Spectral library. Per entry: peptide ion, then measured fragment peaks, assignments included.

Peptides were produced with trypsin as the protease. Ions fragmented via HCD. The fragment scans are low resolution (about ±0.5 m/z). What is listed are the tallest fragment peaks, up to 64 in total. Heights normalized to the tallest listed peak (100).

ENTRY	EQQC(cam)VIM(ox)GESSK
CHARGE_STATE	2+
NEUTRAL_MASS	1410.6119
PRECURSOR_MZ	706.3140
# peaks
129.09:57% [y1-H2O]
130.08:14%
146.03:8%
147.11:36% [y1]
159.95:19%
161.09:11%
178.05:100%
179.05:16%
180.02:20%
180.98:10%
198.05:10%
205.01:11%
210.01:78%
210.97:24%
211.99:29%
212.95:10%
214.02:9%
223.03:10%
232.10:8%
234.18:12% [y2]
240.07:57% [b2-H2O]
241.05:17%
251.99:18%
257.03:11%
257.99:15% [b2]
259.99:9%
262.05:13%
272.00:12%
289.05:11%
321.15:31% [y3]
334.09:8%
351.11:16%
360.20:9%
368.11:30% [b3-H2O]
371.08:13%
385.14:10%
400.10:9%
403.05:10%
420.00:9%
437.15:25%
479.00:11%
507.20:56% [y5]
528.11:10% [b4-H2O]
536.19:8%
568.74:10%
569.14:8%
590.19:33%
598.25:12%
632.89:10%
654.24:52% [y6]
655.33:9% [y6 13C]
703.31:42%
767.31:39% [y7]
768.34:10% [y7 13C]
802.44:22%
803.40:9%
866.38:28% [y8]
867.43:8% [y8 13C]
962.43:24% [b8]
963.45:9% [b8 13C]
1026.36:16% [y9]
1073.45:10% [b9-H2O]
1090.53:10%
1154.58:8% [y10]
ID confidence: 0.99

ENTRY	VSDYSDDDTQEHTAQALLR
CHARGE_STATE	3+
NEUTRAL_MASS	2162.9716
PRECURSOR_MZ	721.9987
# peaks
159.19:31% [a2]
175.06:50% [y1]
187.07:37% [b2]
200.13:14%
203.10:15%
210.00:15%
229.22:11%
248.21:14%
251.03:41%
279.10:11%
284.13:21% [b3-H2O]
285.13:24%
288.11:12% [y2]
297.17:14%
300.04:10%
302.06:32% [b3]
303.11:23%
334.09:11%
348.04:12%
359.02:11%
401.14:28% [y3]
433.10:16%
455.12:11%
472.28:36% [y4]
479.02:11%
510.45:11%
574.67:13%
584.59:11%
600.24:24% [y5]
601.40:11% [y5 13C]
634.24:25% [y11++]
634.80:10%
671.42:55% [y6]
672.41:12% [y6 13C]
676.22:11%
679.70:11%
680.28:21%
691.75:18% [y12++]
694.82:20%
704.26:11%
749.32:28% [y13++]
749.78:14%
772.48:73% [y7]
806.88:27% [y14++]
807.26:21%
841.35:18% [y15-H2O++]
841.75:15%
850.41:69% [y15++]
850.88:11%
909.50:100% [y8]
910.34:33% [y8 13C]
926.37:11%
931.87:13%
932.39:29% [y16++]
989.38:21% [y17++]
1024.75:15%
1029.32:11%
1032.90:25% [y18++]
1038.60:77% [y9]
1039.50:28% [y9 13C]
1040.65:13%
1149.61:13% [y10-NH3]
1166.65:37% [y10]
1267.63:36% [y11]
ID confidence: 0.99

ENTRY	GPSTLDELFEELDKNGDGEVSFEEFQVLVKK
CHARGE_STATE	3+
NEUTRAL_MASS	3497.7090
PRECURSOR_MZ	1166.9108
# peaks
155.03:29% [b2]
167.04:18%
185.11:14%
224.02:29% [b3-H2O]
228.17:21%
242.09:15% [b3]
244.17:16% [y4++]
250.12:29%
259.10:22%
268.09:20%
275.09:28% [y2]
275.45:16%
276.23:18%
277.12:15%
286.24:20% [b6++]
297.05:17%
307.03:17%
325.08:40% [b4-H2O]
326.13:16%
358.07:20%
375.09:16%
403.22:16%
406.14:25%
415.12:16%
423.25:16%
428.25:17% [a5]
435.05:14%
487.39:48% [y4]
488.22:19% [y4 13C]
519.23:14%
522.04:14%
529.24:14%
535.41:15%
553.21:22% [b6-H2O]
586.40:30% [y5]
604.90:14%
615.29:15%
682.23:20% [b7-H2O]
768.35:24%
795.36:15% [b8-H2O]
861.54:15% [y7]
894.28:15%
980.53:18%
990.56:25% [y8]
991.57:20% [y8 13C]
1027.00:15% [y18++]
1027.56:32%
1084.98:23% [y19++]
1089.46:15% [b10]
1119.56:32% [y9]
1120.57:22% [y9 13C]
1262.49:17%
1266.68:31% [y10]
1335.09:22%
1343.63:15% [y23++]
1347.72:17%
1353.71:100% [y11]
1354.55:32% [y11 13C]
1452.76:20% [y12]
1453.66:15% [y12 13C]
1522.62:16% [y26++]
1638.80:32% [y14]
1639.82:28% [y14 13C]
1810.93:28% [y16]
ID confidence: 0.99

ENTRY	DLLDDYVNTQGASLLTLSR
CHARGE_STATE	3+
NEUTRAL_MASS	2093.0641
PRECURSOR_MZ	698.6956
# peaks
175.11:11% [y1]
183.11:5%
187.09:4%
188.06:4%
199.05:5%
201.12:87% [a2]
202.04:7%
212.05:4%
214.00:5%
215.11:5%
216.04:9%
229.09:48% [b2]
230.16:11%
245.07:7% [y2-NH3]
251.02:7%
262.15:12% [y2]
279.07:11%
327.00:5%
344.04:20%
358.14:7% [y3-NH3]
375.14:14% [y3]
378.18:4%
394.04:18%
397.29:4%
476.22:48% [y4]
477.14:5% [y4 13C]
479.26:7%
493.11:12%
507.16:7%
514.22:4%
554.29:5% [b5-H2O]
572.17:5% [b5]
589.37:55% [y5]
590.08:4%
590.47:7%
606.25:5%
622.18:11%
654.51:5%
702.42:22% [y6]
703.24:7% [y6 13C]
707.32:4% [a6]
708.26:4%
735.28:11% [b6]
789.46:50% [y7]
790.45:9% [y7 13C]
803.32:4%
804.36:7%
860.50:19% [y8]
861.52:9% [y8 13C]
899.51:5% [y9-H2O]
900.50:5% [y9-NH3]
917.55:100% [y9]
918.43:28% [y9 13C]
919.46:9%
1028.44:12%
1029.55:4%
1045.66:23% [y10]
1046.55:5% [y10 13C]
1129.53:4%
1146.68:9% [y11]
1242.70:16% [y12-H2O]
1243.69:13% [y12-H2O 13C]
1260.72:20% [y12]
1261.64:10% [y12 13C]
ID confidence: 0.99